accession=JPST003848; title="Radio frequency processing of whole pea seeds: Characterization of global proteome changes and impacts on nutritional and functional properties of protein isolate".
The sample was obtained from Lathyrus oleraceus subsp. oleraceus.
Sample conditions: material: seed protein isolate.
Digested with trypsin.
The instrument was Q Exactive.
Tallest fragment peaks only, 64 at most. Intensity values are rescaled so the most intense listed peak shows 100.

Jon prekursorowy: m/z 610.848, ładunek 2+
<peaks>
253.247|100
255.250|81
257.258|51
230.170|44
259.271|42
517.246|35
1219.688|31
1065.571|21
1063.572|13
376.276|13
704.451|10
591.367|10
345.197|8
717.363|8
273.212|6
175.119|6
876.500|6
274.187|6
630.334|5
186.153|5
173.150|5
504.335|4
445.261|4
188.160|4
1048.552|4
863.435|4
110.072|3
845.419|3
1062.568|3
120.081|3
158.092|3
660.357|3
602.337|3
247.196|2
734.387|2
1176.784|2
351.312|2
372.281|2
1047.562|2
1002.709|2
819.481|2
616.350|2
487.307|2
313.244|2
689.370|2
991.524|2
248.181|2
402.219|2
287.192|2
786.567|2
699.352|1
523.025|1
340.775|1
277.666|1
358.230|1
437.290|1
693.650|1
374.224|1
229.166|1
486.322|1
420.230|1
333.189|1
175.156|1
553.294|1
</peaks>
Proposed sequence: (+229.16)-DGDLSQK(+229.16)
Certainty: secure, 99%
Modified residues: a TMT 6/10/11-plex tag on the N-terminus and a TMT 6/10/11-plex tag on K7
Intensity explained: 27%
Cleavages seen: 6 of 6
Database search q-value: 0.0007
Ions assigned: 376.276 [y1], 504.335 [y2], 591.367 [y3], 704.451 [y4], 819.481 [y5], 876.500 [y6], 345.197 [b1], 402.219 [b2], 517.246 [b3], 630.334 [b4], 717.363 [b5], 845.419 [b6], 486.322 [y2-18], 487.307 [y2-17], 699.352 [b5-18], 374.224 [a2], 689.370 [a5], 602.337 [precursor-17^2], 230.170 [tag ion]